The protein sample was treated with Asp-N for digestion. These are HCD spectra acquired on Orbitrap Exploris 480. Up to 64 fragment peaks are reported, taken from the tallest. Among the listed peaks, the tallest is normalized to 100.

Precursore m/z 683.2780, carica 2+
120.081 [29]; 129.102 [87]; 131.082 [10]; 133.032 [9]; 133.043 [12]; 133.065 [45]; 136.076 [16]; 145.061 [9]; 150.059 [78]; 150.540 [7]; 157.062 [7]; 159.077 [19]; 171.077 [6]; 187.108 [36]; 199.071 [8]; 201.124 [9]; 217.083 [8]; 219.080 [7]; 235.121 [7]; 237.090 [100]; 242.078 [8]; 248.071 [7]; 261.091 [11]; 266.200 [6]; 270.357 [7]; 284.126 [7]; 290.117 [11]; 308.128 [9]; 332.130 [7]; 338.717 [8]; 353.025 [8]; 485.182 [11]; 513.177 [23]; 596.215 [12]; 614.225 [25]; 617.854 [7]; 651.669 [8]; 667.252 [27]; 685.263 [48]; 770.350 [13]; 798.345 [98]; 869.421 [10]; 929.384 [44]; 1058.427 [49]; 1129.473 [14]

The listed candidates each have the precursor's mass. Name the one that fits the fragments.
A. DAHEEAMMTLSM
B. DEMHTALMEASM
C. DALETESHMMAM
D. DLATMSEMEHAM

DEMHTALMEASM, labeled B. A count of matched b and y ions gives 3 for A, 10 for B, 1 for C and 1 for D.

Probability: 99%
Interpreted peaks:
131.082 → int(AS-CO)
150.059 → y1
159.077 → int(AS)
217.083 → a2
219.080 → y2-H2O
237.090 → y2
261.091 → int(EM)
290.117 → y3-H2O
308.128 → y3
332.130 → int(MEA)
485.182 → a4
513.177 → b4
596.215 → b5-H2O
614.225 → b5
667.252 → b6-H2O
685.263 → b6
770.350 → a7
798.345 → b7
929.384 → b8
1058.427 → b9
1129.473 → b10